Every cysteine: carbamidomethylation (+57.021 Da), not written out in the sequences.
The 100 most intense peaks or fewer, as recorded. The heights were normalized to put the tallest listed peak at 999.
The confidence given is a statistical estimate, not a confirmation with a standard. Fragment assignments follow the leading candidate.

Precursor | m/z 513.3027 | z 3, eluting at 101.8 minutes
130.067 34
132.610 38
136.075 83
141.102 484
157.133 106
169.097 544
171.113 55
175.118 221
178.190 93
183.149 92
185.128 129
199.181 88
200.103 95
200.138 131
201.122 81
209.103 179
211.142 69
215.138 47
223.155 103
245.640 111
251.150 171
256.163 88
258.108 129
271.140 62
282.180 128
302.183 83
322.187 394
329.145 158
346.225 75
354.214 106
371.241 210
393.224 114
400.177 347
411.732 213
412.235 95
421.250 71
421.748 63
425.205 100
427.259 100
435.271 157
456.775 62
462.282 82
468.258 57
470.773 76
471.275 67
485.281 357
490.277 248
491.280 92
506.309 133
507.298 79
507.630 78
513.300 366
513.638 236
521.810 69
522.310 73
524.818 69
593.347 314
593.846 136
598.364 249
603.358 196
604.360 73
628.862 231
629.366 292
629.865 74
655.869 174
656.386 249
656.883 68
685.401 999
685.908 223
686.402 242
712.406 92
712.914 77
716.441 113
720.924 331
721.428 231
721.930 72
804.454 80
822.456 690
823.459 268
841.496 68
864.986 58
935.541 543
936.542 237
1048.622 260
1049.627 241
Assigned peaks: y1 = 175.118; y3 = 371.241; y4 = 485.281; y5 = 598.364; y6 = 685.401; y7 = 822.456; y7(2+) = 411.732; y8 = 935.541; y9 = 1048.622; y9(2+) = 524.818; y10(2+) = 593.347; y11(2+) = 628.862; y13(2+) = 720.924; b2 = 169.097; b3 = 282.180; b5 = 490.277; b5(2+) = 245.640; b6 = 603.358; b6(2+) = 302.183; b7 = 716.441; b8(2+) = 427.259; b9(2+) = 470.773; y3-17 = 354.214; y4-17 = 468.258; y13-17(2+) = 712.406; a2 = 141.102; a5 = 462.282; precursor-18(3+) = 507.298; precursor(3+) = 513.300; int(AI-28) = 157.133; int(AI) = 185.128; int(SL) = 201.122; int(AH) = 209.103; int(HL-28) = 223.155; int(HL) = 251.150; int(AIA) = 256.163; int(IAH) = 322.187; int(AIAH) = 393.224; int(IAHL) = 435.271; y7(2+) 13C = 412.235; b9(2+) 13C = 471.275; b5 13C = 491.280; precursor-18(3+) 13C = 507.630; precursor(3+) 13C = 513.638; y10(2+) 13C = 593.846; b6 13C = 604.360; y11(2+) 13C = 629.366; y11(2+) 13C2 = 629.865; y6 13C = 686.402; y13-17(2+) 13C = 712.914; y13(2+) 13C = 721.428; y13(2+) 13C2 = 721.930; y7 13C = 823.459; y8 13C = 936.542; y9 13C = 1049.627
Best hit: PAIAHLIHSLNPVR - 99%
Bonds covered: 12 of 13
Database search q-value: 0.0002
Source protein: Probable serine carboxypeptidase CPVL (CPVL, Q9H3G5)
Species: Homo sapiens
Neutral mass: 1536.886 Da
Order not fixed by the main ion series: P12-V13

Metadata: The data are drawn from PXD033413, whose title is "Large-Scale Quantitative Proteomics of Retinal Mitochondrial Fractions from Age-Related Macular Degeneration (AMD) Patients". Sample: Homo sapiens. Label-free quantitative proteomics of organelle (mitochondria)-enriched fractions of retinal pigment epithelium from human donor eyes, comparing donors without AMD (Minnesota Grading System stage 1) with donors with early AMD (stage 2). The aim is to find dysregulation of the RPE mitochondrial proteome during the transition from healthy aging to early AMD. The proteins underwent trypsin digestion. The spectra were recorded on Orbitrap Fusion Lumos.